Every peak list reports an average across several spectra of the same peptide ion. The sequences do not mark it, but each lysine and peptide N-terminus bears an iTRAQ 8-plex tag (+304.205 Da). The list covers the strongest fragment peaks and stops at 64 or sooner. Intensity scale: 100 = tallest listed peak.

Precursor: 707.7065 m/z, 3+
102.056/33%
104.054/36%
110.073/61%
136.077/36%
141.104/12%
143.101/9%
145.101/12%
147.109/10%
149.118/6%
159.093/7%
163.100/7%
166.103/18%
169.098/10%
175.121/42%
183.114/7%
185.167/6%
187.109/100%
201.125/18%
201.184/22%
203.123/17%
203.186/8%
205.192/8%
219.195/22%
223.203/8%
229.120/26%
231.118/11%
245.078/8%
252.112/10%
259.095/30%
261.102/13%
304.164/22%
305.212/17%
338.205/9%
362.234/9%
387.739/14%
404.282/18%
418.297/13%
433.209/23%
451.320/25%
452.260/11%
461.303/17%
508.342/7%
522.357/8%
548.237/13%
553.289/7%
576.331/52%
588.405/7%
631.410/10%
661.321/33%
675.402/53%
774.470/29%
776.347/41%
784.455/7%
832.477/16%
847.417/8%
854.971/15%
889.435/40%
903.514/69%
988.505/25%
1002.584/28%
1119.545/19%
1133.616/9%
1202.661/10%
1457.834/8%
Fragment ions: 175.121 [y1 +R], 304.164 [y2 +E], 433.209 [y3 +E], 548.237 [y4 +D], 661.321 [y5 +I], 776.347 [y6 +D], 889.435 [y7 +L], 988.505 [y8 +V], 1119.545 [y9 +M], 404.282 [b1 +V], 461.303 [b2 +G], 576.331 [b3 +D], 675.402 [b4 +V], 774.470 [b5 +V], 903.514 [b6 +E], 1002.584 [b7 +V], 1133.616 [b8 +M], 201.125 [int VE-CO], 203.123 [int VM-CO], 229.120 [int VE], 231.118 [int VM], 245.078 [int DE], 259.095 [int EE], 102.056 [Imm-E], 104.054 [Imm-M], 305.212 [whole tag]
Potential peptides:
1) VGDVVEVMVLDIDEER - 99%
Modified residues: only the fixed ones
Chemical formula: C84[13C]7H153N22[15N]O32S
Intensity explained: 56%
From protein: Small ribosomal subunit protein bS1 (rpsA, P0AG67)
Location: 324-339

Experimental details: Sample origin: Escherichia coli. Ions fragmented via HCD.